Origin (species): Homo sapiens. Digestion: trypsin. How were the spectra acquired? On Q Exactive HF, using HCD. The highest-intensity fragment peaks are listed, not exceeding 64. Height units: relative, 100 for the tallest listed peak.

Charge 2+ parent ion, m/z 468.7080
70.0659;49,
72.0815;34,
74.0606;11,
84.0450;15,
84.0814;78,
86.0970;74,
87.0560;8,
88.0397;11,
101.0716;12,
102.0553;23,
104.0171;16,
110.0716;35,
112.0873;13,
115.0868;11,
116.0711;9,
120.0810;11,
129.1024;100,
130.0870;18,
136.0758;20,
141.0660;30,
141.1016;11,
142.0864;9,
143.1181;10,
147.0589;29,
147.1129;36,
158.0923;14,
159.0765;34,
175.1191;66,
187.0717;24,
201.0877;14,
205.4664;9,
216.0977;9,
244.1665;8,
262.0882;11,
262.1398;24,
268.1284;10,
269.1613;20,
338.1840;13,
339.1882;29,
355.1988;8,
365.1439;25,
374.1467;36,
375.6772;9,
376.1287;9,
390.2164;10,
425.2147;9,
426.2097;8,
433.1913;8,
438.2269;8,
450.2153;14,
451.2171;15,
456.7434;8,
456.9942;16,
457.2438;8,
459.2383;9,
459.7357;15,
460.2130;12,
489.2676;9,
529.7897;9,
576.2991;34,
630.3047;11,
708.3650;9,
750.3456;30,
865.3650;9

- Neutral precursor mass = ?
  (m/z − 1.00728) × 2 = 935.401 Da.

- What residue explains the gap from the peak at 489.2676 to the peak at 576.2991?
  The gap is 87.0315, which matches serine (S), residue mass 87.0320.

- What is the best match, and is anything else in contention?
  ADC(+71.04)SNIDK
Reliability: 0.90

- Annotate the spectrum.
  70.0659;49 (?),
72.0815;34 (?),
74.0606;11 (?),
84.0450;15 (?),
84.0814;78 (imm. K-17),
86.0970;74 (imm. L/I),
87.0560;8 (imm. N),
88.0397;11 (imm. D),
101.0716;12 (?),
102.0553;23 (?),
104.0171;16 (?),
110.0716;35 (?),
112.0873;13 (?),
115.0868;11 (?),
116.0711;9 (?),
120.0810;11 (?),
129.1024;100 (y1-18),
130.0870;18 (y1-17),
136.0758;20 (?),
141.0660;30 (?),
141.1016;11 (?),
142.0864;9 (?),
143.1181;10 (?),
147.0589;29 (?),
147.1129;36 (y1),
158.0923;14 (?),
159.0765;34 (a2),
175.1191;66 (?),
187.0717;24 (b2),
201.0877;14 (?),
205.4664;9 (?),
216.0977;9 (?),
244.1665;8 (?),
262.0882;11 (?),
262.1398;24 (y2),
268.1284;10 (?),
269.1613;20 (?),
338.1840;13 (?),
339.1882;29 (?),
355.1988;8 (?),
365.1439;25 (?),
374.1467;36 (?),
375.6772;9 (y6^2),
376.1287;9 (internal-C(+71.04)SN),
390.2164;10 (?),
425.2147;9 (?),
426.2097;8 (?),
433.1913;8 (y7^2),
438.2269;8 (?),
450.2153;14 (?),
451.2171;15 (?),
456.7434;8 (?),
456.9942;16 (?),
457.2438;8 (?),
459.2383;9 (?),
459.7357;15 (?),
460.2130;12 (?),
489.2676;9 (y4),
529.7897;9 (?),
576.2991;34 (y5),
630.3047;11 (?),
708.3650;9 (?),
750.3456;30 (y6),
865.3650;9 (y7)